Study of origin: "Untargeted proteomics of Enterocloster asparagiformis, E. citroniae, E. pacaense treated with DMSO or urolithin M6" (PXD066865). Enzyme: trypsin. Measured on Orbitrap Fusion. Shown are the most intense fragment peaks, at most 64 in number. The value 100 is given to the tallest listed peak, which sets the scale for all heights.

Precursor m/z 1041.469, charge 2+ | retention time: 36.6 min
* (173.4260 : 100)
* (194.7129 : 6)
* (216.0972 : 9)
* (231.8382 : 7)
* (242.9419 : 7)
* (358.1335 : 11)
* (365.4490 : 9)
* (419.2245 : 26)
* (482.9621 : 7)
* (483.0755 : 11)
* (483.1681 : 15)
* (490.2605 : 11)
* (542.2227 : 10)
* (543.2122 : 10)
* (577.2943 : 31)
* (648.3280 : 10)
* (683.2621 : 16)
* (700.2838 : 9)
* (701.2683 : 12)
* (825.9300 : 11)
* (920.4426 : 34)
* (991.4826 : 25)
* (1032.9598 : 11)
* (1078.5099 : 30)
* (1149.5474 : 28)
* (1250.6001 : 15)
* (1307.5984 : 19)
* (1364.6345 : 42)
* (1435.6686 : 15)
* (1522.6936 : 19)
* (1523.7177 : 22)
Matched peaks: y5 at 419.22 | y6 at 490.26 | y7 at 577.29 | y8 at 648.33 | y11 at 920.44 | y12 at 991.48 | y13 at 1078.51 | y14 at 1149.55 | y15 at 1250.60 | y16 at 1307.60 | y17 at 1364.63 | y18 at 1435.67 | y19 at 1522.69 | b4 at 358.13 | b6-H2O at 542.22 | b6-NH3 at 543.21 | b8-H2O at 700.28 | b8-NH3 at 701.27 | a3 at 216.10 | parent-NH3++ at 1032.96
First choice: DAGNTTSAGGTASAGNTASAGGTGK - confident, 99%
Elemental formula: C79H132N28O38
Monoisotopic mass: 2080.9257 Da
Bonds covered: 14 of 24
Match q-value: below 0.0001